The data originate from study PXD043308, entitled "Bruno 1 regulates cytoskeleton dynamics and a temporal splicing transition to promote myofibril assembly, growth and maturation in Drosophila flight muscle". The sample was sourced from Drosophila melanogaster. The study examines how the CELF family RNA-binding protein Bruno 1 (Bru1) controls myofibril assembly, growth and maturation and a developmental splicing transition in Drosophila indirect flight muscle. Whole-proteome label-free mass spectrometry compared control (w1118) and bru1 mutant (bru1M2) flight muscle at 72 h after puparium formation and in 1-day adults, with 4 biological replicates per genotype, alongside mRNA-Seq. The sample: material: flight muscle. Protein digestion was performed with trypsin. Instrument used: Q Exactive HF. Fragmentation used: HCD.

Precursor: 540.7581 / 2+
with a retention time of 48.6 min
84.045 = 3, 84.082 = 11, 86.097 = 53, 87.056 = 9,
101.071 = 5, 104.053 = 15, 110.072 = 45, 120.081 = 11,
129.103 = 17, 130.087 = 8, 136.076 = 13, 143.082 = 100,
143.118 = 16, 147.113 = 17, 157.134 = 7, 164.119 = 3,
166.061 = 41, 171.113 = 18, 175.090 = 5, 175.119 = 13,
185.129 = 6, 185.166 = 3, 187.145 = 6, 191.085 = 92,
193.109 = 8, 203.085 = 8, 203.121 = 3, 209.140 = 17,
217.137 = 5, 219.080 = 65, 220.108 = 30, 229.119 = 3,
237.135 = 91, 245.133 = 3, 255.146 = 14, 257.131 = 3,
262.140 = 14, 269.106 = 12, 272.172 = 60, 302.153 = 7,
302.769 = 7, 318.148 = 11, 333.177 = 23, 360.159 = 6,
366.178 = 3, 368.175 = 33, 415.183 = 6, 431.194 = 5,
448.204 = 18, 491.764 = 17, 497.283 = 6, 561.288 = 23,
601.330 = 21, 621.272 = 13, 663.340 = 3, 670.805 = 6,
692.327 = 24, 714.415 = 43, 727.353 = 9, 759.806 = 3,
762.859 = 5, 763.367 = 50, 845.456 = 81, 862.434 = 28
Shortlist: {"SMVAMLDADK": 0.99}
Monoisotopic mass: 1079.4991 Da
Bonds covered: 8 of 9
Taxon: Drosophila melanogaster
Order not shown by the fragments: S1-M2
Interpreted peaks:
84.082,K-NH3 immonium
86.097,L/I immonium
104.053,M immonium
129.103,y1-H2O+
130.087,y1-NH3+
147.113,y1+
191.085,a2+
219.080,b2+
262.140,y2+
302.153,int. MVA
318.148,b3+
333.177,y3+
360.159,int. MLD
415.183,int. LDAD
431.194,int. AMLD
448.204,y4+
561.288,y5+
692.327,y6+
763.367,y7+
862.434,y8+